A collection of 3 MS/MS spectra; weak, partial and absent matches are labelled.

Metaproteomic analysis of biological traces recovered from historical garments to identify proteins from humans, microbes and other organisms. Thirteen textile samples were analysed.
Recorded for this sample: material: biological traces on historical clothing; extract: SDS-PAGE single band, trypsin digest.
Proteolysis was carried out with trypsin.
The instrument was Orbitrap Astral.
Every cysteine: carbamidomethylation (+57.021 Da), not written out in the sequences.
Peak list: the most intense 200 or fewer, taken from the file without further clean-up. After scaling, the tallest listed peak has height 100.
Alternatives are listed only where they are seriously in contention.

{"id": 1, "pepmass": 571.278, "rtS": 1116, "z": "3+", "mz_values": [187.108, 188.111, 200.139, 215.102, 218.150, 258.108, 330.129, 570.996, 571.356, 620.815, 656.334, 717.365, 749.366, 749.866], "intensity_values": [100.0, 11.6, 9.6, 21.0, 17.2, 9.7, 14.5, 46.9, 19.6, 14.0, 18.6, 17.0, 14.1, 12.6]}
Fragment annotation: a2 (187.108) | a2 M+1 (188.111) | y2-H2O (200.139) | b2 (215.102) | y2 (218.150) | internal DAA (258.108) | b3 (330.129) | y10 2+ (620.815) | y11 2+ (656.334) | y13-CH4SO 2+ (717.365) | y13 2+ (749.366) | y13 2+ M+1 (749.866)
Best hit: DVDAAYM[Oxidation]NKVELEAK, fair; else DVDAAYM[Oxidation]NKVELQ[Deamidated]AK, speculative

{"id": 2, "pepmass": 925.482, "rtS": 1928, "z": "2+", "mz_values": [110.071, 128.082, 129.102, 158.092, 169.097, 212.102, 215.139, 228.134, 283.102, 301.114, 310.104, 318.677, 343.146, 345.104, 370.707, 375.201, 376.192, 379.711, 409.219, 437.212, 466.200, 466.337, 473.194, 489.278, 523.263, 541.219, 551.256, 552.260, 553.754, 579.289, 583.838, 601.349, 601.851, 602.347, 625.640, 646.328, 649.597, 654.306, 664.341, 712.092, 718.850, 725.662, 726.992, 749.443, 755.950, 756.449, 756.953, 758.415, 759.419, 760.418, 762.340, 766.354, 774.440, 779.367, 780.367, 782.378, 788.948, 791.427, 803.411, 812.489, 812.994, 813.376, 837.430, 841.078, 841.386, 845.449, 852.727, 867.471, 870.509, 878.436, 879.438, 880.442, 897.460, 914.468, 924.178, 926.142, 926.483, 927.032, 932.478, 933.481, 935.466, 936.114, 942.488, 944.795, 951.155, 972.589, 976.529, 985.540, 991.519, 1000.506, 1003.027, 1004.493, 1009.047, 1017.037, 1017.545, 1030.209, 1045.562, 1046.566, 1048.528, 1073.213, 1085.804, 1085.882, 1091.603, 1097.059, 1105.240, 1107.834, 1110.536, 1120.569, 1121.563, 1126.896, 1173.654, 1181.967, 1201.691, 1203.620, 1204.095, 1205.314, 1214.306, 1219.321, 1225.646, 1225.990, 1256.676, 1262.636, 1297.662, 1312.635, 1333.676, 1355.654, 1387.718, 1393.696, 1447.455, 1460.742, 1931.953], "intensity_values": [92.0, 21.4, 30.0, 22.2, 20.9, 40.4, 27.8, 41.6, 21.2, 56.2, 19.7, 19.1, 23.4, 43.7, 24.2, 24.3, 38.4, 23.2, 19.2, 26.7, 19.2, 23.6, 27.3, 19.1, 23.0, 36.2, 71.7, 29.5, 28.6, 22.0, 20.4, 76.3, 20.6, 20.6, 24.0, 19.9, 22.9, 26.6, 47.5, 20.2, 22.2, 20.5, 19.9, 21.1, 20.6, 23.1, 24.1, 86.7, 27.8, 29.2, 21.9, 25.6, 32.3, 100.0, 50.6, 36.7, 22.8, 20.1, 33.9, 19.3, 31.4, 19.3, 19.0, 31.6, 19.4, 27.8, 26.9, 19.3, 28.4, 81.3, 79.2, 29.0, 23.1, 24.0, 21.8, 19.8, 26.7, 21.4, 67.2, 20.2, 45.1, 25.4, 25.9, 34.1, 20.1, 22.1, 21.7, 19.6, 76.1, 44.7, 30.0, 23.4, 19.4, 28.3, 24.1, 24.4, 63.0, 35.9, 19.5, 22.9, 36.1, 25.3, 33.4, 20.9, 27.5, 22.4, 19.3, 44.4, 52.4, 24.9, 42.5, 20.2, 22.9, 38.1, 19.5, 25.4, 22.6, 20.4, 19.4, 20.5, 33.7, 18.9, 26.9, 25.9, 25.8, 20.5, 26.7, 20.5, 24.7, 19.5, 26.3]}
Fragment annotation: y1-NH3 (158.092) | y3 (375.201) | y15 2+ (803.411) | y16 2+ (867.471) | b12 (1256.676)
Best hit: DKLRVVETGGNSFAAER picked at isotope +1, tentative

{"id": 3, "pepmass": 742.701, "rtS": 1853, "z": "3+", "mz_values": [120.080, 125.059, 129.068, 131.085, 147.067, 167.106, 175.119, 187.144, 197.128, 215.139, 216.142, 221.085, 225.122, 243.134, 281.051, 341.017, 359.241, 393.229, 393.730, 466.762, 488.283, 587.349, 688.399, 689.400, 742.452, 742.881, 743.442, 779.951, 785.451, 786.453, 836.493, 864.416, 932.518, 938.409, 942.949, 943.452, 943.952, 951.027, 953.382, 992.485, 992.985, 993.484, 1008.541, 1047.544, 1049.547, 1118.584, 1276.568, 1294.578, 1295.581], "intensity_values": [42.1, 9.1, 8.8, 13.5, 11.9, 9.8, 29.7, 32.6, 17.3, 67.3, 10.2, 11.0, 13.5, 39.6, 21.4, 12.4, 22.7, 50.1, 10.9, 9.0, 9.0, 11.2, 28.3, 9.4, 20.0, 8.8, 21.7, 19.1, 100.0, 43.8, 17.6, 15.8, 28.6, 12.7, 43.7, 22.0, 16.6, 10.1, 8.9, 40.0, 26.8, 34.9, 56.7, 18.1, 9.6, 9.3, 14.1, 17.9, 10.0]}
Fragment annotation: immonium F (120.080) | y1 (175.119) | a2 (215.139) | a2 M+1 (216.142) | b2-H2O (225.122) | b2 (243.134) | y3 (359.241) | y7 2+ (393.229) | y7 2+ M+1 (393.730) | y8 2+ (466.762) | y4 (488.283) | y5 (587.349) | y6 (688.399) | y6 M+1 (689.400) | y7 (785.451) | y7 M+1 (786.453) | y8 (932.518) | b9 (938.409) | y18 2+ (942.949) | y18 2+ M+1 (943.452) | y18 2+ M+2 (943.952) | y19 2+ (992.485) | y19 2+ M+1 (992.985) | y19 2+ M+2 (993.484) | y9 (1047.544) | y10 (1118.584) | b13-H2O (1276.568) | b13 (1294.578) | b13 M+1 (1295.581)
Best hit: ELVGTDATEVAADFPTVEALR with a sodium ion in place of a proton (+21.982 Da) (unlocalised), good